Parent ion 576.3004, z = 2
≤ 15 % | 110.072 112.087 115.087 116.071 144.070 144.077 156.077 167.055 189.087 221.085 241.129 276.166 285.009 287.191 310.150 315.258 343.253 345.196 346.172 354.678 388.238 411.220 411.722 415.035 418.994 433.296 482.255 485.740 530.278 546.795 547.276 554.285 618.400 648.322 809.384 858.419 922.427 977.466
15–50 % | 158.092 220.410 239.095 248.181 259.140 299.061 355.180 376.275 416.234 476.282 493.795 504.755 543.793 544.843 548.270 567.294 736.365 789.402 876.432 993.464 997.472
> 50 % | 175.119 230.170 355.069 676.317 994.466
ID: [TMT6plex]-GEMELSTR
Est. probability: 99%
Theoretical neutral mass: 1150.5855 Da
Error: +0.6 ppm
Share of listed intensity explained: 44%
Taxon: Oceanidesulfovibrio marinus
Observed mass: 1150.586 Da
Order taken from the database: none
Fragment assignments: 175.119 [y1 +R], 276.166 [y2 +T], 476.282 [y4 +LS], 736.365 [y6 +ME], 287.191 [b1 +[TMT6plex]-G], 416.234 [b2 +E], 547.276 [b3 +M], 676.317 [b4 +E], 789.402 [b5 +L], 876.432 [b6 +S], 158.092 [y1-NH3], 259.140 [y2-NH3], 346.172 [y3-NH3], 858.419 [b6-H2O], 388.238 [a2], 648.322 [a4], 567.294 [parent-H2O++], 112.087 [R-NH3 immonium], 230.170 [intact tag]

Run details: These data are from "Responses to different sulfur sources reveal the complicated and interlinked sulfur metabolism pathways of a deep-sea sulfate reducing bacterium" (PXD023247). The sample was obtained from Oceanidesulfovibrio marinus. Experimental condition: run type: fraction series; strain: CS1; material: cells. Digestion of the proteins employed trypsin. Fragmentation was carried out by HCD, with Q Exactive Plus as the instrument.